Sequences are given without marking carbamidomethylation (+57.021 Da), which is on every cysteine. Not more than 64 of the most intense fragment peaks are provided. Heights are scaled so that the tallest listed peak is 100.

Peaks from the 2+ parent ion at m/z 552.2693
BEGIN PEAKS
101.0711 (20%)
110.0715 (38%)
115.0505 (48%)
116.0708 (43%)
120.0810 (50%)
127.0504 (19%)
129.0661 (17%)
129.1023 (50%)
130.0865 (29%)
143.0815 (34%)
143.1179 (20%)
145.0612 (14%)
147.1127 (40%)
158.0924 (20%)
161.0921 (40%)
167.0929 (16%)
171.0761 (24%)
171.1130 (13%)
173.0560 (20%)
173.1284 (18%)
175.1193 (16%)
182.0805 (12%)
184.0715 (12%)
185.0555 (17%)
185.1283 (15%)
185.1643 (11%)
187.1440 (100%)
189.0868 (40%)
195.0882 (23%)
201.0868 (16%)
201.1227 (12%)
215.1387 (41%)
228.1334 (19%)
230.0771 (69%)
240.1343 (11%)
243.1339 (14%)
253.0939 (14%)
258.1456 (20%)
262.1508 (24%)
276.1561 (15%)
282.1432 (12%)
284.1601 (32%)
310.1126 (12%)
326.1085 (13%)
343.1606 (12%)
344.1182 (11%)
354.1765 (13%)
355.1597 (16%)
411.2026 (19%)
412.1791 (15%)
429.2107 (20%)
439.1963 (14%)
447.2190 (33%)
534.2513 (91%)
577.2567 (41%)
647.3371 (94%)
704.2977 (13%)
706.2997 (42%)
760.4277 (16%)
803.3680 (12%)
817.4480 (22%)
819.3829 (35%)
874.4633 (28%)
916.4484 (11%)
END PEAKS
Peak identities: y1-H2O (129.1023), y1-NH3 (130.0865), y1 (147.1127), b2 (230.0771), b3-H2O (326.1085), b3 (344.1182), b4-H2O (439.1963), y5 (647.3371), y7 (874.4633)
Assignment: NDNLEKENK (95%)
Mods: none
Calculated monoisotopic mass: 1102.5255 Da
Precursor mass error: -1.3 ppm
Intensity explained: 20%
Bond coverage: 4 of 8
Measured neutral mass: 1102.524 Da
Order taken from the database: N1-D2, E5-N8

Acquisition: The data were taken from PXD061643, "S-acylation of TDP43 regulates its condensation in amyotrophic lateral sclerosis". Organism of origin: Homo sapiens. Recorded for this sample: strain: SH-SY5Y; material: cells; genotype: TurboID-TDP43 wild type; extract: streptavidin pull-down. Proteins were cut into peptides with trypsin. Instrument used: Q Exactive. Fragmentation used: HCD.